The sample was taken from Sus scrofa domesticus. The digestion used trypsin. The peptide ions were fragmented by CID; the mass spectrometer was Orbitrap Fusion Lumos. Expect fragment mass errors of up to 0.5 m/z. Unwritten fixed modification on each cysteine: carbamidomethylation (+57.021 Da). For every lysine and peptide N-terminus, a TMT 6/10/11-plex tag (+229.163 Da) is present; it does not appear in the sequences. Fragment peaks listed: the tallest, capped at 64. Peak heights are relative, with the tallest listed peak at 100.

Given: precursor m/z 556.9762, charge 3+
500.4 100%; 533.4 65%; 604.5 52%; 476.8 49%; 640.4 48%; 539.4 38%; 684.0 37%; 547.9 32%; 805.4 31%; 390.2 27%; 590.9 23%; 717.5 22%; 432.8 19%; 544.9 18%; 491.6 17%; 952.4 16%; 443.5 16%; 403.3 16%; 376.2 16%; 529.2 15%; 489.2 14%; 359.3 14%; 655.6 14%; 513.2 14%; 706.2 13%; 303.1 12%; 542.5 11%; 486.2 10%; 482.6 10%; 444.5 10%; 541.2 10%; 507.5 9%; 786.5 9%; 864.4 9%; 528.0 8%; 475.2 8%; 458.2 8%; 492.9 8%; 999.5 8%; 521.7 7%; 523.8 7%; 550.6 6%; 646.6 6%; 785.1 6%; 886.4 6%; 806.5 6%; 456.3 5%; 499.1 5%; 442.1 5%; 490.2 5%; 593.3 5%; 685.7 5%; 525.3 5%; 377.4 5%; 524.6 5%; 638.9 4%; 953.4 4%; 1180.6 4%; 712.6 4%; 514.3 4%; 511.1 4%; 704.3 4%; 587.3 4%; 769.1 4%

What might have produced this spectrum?
#1 ALYEVFLDVSQR (very strong, 99%)

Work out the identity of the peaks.
y2 +QR = 303.1 | y3 +S = 390.2 | y4 +V = 489.2 | y5 +D = 604.5 | y6 +L = 717.5 | y6++ = 359.3 | y7 +F = 864.4 | y7++ = 432.8 | y8++ +V = 482.6 | b4 = 706.2 | b5 +V = 805.4 | b5++ = 403.3 | b6 +F = 952.4 | b6++ = 476.8 | b7++ +L = 533.4 | b8 +D = 1180.6 | b8++ = 590.9 | b9++ +V = 640.4 | b10++ +S = 684.0 | y5-NH3 = 587.3 | y4 13C = 490.2 | b5 13C = 806.5 | b6 13C = 953.4

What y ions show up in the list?
y2, y3, y4, y5, y6, y7 and y8.

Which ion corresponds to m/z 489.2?
The ion at m/z 489.2 is y4, corresponding to the last 4 residues (VSQR), charge 1+.

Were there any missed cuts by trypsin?
Zero missed sites.